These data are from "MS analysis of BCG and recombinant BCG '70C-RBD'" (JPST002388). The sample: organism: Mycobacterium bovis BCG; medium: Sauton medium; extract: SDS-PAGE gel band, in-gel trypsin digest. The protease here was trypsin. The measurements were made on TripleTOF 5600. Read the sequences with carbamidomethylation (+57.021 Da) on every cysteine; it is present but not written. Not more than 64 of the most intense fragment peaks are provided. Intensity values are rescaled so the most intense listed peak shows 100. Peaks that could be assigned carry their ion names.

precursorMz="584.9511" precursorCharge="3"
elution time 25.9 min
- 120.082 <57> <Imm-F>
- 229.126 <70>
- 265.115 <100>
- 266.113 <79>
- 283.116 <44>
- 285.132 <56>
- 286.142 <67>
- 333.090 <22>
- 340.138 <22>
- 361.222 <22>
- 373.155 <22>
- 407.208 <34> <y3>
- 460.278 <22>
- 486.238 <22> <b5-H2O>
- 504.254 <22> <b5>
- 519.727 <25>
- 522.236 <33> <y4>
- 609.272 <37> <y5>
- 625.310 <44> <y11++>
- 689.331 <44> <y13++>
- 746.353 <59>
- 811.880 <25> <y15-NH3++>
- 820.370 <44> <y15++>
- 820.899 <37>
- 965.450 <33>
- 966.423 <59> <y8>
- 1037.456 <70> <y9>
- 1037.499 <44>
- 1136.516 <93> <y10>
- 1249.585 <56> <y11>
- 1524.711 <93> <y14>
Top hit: IDFGALVAGYHSDMTR (confident, 99%)
PTMs: none
Theoretical neutral mass: 1751.8301 Da
Explained intensity: 50%
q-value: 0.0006